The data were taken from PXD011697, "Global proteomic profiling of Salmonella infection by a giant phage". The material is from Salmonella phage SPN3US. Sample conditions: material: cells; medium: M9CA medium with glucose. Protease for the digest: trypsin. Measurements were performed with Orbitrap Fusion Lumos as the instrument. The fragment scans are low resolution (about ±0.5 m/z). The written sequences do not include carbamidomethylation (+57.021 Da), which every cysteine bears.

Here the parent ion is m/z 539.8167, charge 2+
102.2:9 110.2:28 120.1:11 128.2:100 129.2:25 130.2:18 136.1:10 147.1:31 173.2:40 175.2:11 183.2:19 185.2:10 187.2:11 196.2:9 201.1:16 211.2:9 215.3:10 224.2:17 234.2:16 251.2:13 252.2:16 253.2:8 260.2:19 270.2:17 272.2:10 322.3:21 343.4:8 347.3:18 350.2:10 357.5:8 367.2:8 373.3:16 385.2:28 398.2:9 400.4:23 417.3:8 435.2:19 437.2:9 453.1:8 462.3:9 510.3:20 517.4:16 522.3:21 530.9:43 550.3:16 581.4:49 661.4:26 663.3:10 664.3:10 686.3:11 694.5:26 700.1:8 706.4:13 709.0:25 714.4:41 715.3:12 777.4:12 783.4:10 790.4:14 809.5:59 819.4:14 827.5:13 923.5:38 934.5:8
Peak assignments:
147.1: y1
260.2: y2
373.3: y3
510.3: y4
581.4: y5
694.5: y6
809.5: y7
923.5: y8
462.3: y8(2+)
270.2: b2
385.2: b3
706.4: b6
819.4: b7
252.2: b2-H2O
367.2: b3-H2O
128.2: a1
530.9: precursor-H2O(2+)
110.2: imm H
Possible sequences:
#1 (+42.01)-LNDIAHLLK 0.75
Measured neutral mass: 1077.619 Da